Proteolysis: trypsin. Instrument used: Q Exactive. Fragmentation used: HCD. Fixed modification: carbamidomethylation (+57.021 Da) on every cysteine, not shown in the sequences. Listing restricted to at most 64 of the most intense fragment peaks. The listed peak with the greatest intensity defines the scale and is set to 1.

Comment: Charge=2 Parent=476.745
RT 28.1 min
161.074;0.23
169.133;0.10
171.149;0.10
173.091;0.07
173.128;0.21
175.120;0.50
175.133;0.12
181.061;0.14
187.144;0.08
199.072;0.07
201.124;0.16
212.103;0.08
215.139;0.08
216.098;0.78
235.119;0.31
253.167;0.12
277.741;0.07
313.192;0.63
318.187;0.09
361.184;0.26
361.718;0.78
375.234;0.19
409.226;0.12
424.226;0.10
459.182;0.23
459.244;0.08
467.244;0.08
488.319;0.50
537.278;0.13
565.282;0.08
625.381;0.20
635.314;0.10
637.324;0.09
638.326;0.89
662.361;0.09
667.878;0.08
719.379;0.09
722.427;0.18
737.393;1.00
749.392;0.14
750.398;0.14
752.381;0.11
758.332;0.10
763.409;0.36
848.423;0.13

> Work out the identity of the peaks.
175.12 y1 +R, 537.28 y4 +QSF, 638.33 y5 +T, 737.39 y6 +V, 216.10 b2 +SQ, 719.38 y6-H2O, 848.42 y7-NH3, 424.23 y7-H2O^2, 199.07 b2-NH3

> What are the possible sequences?
1) SQVTQSFR, probability 0.99

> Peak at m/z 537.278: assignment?
The ion y4 gives the peak at m/z 537.278; it corresponds to the last 4 residues (QSFR), charge 1+.

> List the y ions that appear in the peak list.
y1, y4, y5 and y6.